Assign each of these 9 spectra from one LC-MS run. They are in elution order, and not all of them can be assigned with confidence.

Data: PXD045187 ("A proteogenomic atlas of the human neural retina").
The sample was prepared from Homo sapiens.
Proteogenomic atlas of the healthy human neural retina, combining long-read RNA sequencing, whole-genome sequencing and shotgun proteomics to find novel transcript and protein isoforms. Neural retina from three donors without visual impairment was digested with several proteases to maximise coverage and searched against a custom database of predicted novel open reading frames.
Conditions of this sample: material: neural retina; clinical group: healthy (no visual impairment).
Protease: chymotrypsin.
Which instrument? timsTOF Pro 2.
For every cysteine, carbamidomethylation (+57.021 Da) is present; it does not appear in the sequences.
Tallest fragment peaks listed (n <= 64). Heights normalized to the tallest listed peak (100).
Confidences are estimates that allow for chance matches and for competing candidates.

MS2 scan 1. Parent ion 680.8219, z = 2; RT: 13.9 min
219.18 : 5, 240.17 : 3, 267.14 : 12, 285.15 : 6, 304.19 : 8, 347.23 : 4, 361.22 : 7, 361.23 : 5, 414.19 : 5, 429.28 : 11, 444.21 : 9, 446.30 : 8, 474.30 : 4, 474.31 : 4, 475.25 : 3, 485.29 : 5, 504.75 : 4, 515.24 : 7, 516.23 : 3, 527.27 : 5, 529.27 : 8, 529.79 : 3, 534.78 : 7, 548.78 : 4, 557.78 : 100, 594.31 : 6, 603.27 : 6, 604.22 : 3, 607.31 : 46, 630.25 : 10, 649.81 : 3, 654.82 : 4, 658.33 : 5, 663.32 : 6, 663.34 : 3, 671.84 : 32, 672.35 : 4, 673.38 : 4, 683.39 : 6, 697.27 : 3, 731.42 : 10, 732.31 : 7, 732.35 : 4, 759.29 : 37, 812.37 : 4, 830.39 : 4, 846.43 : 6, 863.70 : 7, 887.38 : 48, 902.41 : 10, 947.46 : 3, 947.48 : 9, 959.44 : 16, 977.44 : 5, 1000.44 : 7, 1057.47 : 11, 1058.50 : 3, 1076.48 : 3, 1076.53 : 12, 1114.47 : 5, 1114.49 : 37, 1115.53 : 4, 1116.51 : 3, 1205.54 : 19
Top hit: FVGGIKEDTEEH
How sure: 0.99
Theoretical neutral mass: 1359.6307 Da | Mass error: -1.0 ppm | Backbone bonds with an ion: 11 of 11 | Precursor neutral mass: 1359.629 Da
Marked peaks:
b11^2 603.27
y11^2 607.31
y5 630.25
precursor-H2O^2 671.84
precursor-H2O^2+i 672.35
b7 731.42
y6 759.29
b8 846.43
y7 887.38
b9 947.48
y8 1000.44
y9 1057.47
b10-H2O 1058.50
b10 1076.53
y10 1114.49
b11 1205.54

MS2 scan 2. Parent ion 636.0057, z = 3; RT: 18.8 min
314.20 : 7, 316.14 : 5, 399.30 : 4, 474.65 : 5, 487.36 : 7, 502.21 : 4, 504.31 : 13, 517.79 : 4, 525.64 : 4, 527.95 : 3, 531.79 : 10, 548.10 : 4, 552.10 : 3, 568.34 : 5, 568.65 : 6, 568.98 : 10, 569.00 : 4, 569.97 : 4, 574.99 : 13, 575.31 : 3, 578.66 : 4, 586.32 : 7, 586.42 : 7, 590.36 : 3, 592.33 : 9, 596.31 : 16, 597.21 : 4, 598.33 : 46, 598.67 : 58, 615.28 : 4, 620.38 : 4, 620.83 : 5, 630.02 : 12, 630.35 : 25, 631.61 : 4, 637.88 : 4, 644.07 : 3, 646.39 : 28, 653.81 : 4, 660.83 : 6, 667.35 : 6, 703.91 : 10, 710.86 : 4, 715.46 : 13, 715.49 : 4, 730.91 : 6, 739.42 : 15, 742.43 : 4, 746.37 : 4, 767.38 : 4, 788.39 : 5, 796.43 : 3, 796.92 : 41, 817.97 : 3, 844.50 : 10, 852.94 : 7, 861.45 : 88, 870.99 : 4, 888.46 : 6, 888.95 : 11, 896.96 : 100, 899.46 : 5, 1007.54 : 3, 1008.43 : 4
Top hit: IAEDADRKYEEVARKL
How sure: 0.99
Theoretical neutral mass: 1904.9956 Da | Mass error: -0.2 ppm | Backbone bonds with an ion: 11 of 15 | From protein: Tropomyosin alpha-1 chain (TPM1, P09493) | Organism: Homo sapiens | Precursor neutral mass: 1904.995 Da
Marked peaks:
b9^2 531.79
y9^2 568.34
y5 586.42
b10^2 596.31
b6 615.28
precursor-H2O^3 630.02
precursor-NH3^3 630.35
y10-NH3^2 637.88
y10^2 646.39
b11^2 660.83
y11^2 703.91
y6 715.46
y12-NH3^2 730.91
y12^2 739.42
y13-NH3^2 788.39
y13^2 796.92
y7 844.50
y14-NH3^2 852.94
y14^2 861.45
y15-NH3^2 888.46
y15-NH3^2+i 888.95
y15^2 896.96
b8 899.46
y8 1007.54

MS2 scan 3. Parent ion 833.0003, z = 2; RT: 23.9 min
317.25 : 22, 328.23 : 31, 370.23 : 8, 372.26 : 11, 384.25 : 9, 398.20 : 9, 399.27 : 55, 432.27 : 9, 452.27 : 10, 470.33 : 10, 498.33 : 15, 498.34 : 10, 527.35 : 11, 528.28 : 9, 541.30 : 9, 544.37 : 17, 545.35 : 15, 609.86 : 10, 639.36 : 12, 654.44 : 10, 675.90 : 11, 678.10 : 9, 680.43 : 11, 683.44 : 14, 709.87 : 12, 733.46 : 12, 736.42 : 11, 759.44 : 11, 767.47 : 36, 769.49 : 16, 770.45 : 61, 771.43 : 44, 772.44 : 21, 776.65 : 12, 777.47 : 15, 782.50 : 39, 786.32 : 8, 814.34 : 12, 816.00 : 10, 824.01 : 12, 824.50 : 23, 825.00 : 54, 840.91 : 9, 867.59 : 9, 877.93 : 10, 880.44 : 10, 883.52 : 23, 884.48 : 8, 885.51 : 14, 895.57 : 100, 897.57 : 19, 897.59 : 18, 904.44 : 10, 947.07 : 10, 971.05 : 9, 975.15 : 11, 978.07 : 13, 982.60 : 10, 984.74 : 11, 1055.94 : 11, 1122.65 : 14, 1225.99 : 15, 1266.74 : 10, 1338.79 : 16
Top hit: GAAKAVGKVIPELNGKL
How sure: 0.55
Also possible: something unlisted - 0.45
Precursor neutral mass: 1663.986 Da
Marked peaks:
y5 544.37
b8 683.44
y14^2 733.46
b16^2 767.47
y7 770.45
b9 782.50
precursor-H2O^2 824.01
precursor-NH3^2 824.50
a10 867.59
y8 883.52
b10 895.57
y9 982.60
y12 1266.74

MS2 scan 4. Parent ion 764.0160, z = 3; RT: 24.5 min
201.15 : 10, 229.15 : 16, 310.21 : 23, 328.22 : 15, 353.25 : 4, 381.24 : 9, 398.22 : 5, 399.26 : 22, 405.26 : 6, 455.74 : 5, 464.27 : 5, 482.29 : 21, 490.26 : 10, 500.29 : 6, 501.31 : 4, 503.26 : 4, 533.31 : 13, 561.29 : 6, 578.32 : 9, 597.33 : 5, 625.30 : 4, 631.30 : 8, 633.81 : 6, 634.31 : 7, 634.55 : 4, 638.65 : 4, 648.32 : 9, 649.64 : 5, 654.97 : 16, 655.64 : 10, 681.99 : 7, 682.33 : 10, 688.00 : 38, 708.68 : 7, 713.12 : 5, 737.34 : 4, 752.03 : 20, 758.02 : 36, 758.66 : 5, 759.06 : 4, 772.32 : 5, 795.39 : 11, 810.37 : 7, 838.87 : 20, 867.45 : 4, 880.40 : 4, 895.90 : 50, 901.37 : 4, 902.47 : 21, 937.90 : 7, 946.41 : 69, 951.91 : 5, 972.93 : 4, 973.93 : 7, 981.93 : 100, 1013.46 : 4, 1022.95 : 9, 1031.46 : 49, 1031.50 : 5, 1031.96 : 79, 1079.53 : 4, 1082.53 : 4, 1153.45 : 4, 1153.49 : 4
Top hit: EVVATNGDTHLGGEDFDQRVM
How sure: 0.99
Theoretical neutral mass: 2289.0332 Da | Mass error: -3.1 ppm | Backbone bonds with an ion: 10 of 20 | From protein: Endoplasmic reticulum chaperone BiP (HSPA5, P11021) | Organism: Homo sapiens | Precursor neutral mass: 2289.026 Da
Marked peaks:
y11-NH3^2 625.30
y5-NH3 631.30
y11^2 633.81
y11^2+i 634.31
y5 648.32
b14-NH3^2 682.33
precursor-H2O^3 758.02
y6 795.39
y14^2 810.37
y15^2 838.87
y16^2 895.90
y17-NH3^2 937.90
y17^2 946.41
y18-H2O^2 972.93
y18^2 981.93
y19-NH3^2 1022.95
y19^2 1031.46
y19^2+i 1031.96
y10 1153.49

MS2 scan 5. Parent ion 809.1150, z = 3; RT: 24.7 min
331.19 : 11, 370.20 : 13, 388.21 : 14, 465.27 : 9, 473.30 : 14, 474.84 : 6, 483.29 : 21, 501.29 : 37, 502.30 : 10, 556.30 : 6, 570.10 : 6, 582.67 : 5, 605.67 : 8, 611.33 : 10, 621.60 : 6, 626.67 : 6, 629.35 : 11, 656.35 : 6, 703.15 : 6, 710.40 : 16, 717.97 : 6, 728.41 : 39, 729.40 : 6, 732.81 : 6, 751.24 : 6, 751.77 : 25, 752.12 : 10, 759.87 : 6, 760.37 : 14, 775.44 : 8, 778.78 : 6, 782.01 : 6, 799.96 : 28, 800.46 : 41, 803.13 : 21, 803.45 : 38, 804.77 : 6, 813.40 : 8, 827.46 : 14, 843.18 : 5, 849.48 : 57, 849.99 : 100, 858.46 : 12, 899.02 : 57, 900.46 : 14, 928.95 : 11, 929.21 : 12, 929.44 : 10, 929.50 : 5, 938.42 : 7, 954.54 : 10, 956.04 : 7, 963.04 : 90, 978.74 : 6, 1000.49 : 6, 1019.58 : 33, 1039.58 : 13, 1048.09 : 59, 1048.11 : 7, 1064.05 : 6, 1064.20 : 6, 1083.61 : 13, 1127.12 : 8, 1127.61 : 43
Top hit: TASAGIQVVGDDLTVTNPKRIAKA
How sure: 0.90
Theoretical neutral mass: 2424.3336 Da | Mass error: -4.3 ppm | Backbone bonds with an ion: 9 of 23 | From protein: Alpha-enolase (ENO1, P06733) | Organism: Homo sapiens | Precursor neutral mass: 2424.323 Da
Marked peaks:
AGIQ internal 370.20
b7-H2O 611.33
b7 629.35
b8-H2O 710.40
b8 728.41
b8+i 729.40
y22^3 751.77
y23^3 775.44
y15^2 799.96
y15^2+i 800.46
precursor-H2O^3 803.13
precursor-NH3^3 803.45
b9 827.46
y16^2 849.48
y16^2+i 849.99
y17^2 899.02
y18-NH3^2 954.54
y18^2 963.04
y19^2 1019.58
y20-NH3^2 1039.58
y20^2 1048.09
y21^2 1083.61
y22^2 1127.12

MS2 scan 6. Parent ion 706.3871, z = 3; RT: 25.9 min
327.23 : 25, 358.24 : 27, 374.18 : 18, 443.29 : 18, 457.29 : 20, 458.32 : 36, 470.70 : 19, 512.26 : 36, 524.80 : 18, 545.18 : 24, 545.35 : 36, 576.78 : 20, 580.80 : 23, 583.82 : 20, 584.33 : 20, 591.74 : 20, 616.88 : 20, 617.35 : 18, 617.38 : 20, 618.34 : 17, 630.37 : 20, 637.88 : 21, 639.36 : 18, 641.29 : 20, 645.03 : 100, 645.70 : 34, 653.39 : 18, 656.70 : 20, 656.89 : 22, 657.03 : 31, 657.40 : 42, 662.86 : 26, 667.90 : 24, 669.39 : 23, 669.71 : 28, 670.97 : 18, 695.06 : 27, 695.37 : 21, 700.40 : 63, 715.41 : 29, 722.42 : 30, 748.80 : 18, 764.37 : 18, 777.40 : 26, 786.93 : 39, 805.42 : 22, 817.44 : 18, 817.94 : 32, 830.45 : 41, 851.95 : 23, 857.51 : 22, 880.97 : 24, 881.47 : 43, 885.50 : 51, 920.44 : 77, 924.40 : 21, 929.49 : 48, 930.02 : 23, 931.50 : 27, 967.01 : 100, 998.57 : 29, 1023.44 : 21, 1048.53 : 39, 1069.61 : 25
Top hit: ALATKTEVALAKDMESPTKL
How sure: 0.99
Theoretical neutral mass: 2116.1450 Da | Mass error: -2.6 ppm | Backbone bonds with an ion: 13 of 19 | From protein: Microtubule-associated protein 4 (MAP4, P27816) | Organism: Homo sapiens | Precursor neutral mass: 2116.139 Da
Marked peaks:
y5 545.35
b13^2 656.89
precursor-H2O^3 700.40
b7 715.41
b14^2 722.42
b15^2 786.93
y7 805.42
b16^2 830.45
a9 857.51
y16^2 880.97
y16^2+i 881.47
b9 885.50
y8 920.44
b18^2 929.49
y17^2 931.50
y18^2 967.01
b10 998.57
y9 1048.53
b11 1069.61

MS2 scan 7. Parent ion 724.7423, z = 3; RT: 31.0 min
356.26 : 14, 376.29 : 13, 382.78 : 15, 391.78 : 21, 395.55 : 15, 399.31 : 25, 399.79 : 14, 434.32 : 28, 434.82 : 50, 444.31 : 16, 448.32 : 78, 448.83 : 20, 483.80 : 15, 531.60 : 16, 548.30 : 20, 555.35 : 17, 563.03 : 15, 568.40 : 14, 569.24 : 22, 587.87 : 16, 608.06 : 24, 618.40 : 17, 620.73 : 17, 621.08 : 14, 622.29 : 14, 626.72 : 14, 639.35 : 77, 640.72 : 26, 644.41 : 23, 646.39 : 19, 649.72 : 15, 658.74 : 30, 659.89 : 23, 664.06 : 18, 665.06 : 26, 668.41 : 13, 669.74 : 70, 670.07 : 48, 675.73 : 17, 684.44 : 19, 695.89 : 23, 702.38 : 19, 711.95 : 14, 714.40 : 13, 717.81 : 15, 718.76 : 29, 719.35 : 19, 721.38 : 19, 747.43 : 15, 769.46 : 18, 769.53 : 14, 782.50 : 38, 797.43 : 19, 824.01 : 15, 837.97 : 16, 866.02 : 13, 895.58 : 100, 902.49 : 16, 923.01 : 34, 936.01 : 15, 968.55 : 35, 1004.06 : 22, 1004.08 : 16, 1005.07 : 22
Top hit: GAAKAVGKVIPELNGKLTGMAF
How sure: 0.65
Also possible: something unlisted - 0.35
Precursor neutral mass: 2171.205 Da
Marked peaks:
y12^2 639.35
y13^2 695.89
precursor-H2O^3 718.76
b9 782.50
b17^2 824.01
y16^2 837.97
b18-NH3^2 866.02
b10 895.58
y18^2 923.01
b20^2 968.55
b21^2 1004.08

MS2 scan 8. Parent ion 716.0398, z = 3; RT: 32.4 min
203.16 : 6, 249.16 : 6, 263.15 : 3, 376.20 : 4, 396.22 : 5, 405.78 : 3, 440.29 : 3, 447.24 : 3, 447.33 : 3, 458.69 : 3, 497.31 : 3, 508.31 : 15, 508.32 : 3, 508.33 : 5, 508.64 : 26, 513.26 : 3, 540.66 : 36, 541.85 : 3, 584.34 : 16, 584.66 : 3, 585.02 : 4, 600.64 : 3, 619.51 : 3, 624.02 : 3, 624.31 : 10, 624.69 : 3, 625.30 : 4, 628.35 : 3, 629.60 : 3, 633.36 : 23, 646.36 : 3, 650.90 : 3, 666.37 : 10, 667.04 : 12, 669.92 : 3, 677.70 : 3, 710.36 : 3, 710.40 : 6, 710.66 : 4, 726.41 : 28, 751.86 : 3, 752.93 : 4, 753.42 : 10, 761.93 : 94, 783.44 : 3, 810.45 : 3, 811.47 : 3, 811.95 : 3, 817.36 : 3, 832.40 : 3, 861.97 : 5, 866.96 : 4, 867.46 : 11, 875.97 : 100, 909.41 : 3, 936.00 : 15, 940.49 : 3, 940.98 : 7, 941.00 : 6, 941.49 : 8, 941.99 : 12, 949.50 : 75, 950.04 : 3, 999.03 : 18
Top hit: QGGAKRVIISAPSADAPMFVM
How sure: 0.90
Theoretical neutral mass: 2145.1075 Da | Mass error: -4.6 ppm | Backbone bonds with an ion: 7 of 20 | From protein: Glyceraldehyde-3-phosphate dehydrogenase (GAPDH, P04406) | Organism: Homo sapiens | Precursor neutral mass: 2145.098 Da
Marked peaks:
b10-NH3^2 497.31
y5 624.31
y5+i 625.30
b13^2 633.36
precursor-NH3^3 710.36
b15^2 726.41
b16-H2O^2 752.93
b16-NH3^2 753.42
b16^2 761.93
b17^2 810.45
b18-H2O^2 866.96
b18-NH3^2 867.46
b18^2 875.97
b19-H2O^2 940.49
b19-NH3^2 940.98
b19-H2O^2+i 941.00
b19-H2O^2+2i 941.49
b19-H2O^2+3i 941.99
b19^2 949.50
b20^2 999.03

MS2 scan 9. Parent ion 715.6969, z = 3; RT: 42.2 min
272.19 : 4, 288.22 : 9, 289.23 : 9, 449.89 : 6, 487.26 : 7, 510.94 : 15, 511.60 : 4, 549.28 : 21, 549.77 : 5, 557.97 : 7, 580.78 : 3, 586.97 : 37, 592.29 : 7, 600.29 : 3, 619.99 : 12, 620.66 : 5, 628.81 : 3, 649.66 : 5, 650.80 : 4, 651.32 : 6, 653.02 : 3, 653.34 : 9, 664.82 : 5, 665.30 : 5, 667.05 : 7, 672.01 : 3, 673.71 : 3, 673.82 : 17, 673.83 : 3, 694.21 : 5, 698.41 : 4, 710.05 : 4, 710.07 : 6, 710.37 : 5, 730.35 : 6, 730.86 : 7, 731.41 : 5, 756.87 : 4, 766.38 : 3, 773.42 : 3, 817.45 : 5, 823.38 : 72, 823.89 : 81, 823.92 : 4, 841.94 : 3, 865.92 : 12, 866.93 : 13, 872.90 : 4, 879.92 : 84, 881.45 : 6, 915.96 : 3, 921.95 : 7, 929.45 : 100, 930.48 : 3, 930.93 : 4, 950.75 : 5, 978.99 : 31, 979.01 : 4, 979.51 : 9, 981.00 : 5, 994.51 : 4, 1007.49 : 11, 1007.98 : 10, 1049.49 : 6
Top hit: VSHRSGETEDTFIADLVVGL
How sure: 0.90
Theoretical neutral mass: 2144.0750 Da | Mass error: -2.8 ppm | Backbone bonds with an ion: 7 of 19 | Precursor neutral mass: 2144.069 Da
Marked peaks:
b5-H2O 549.28
b12-H2O^2 664.82
b12-NH3^2 665.30
b12^2 673.82
precursor-NH3^3 710.05
b13^2 730.35
b13^2+i 730.86
b14-H2O^2 756.87
b15^2 823.38
b15^2+i 823.89
b16^2 879.92
b17^2 929.45
b18^2 978.99
b19^2 1007.49
b19^2+i 1007.98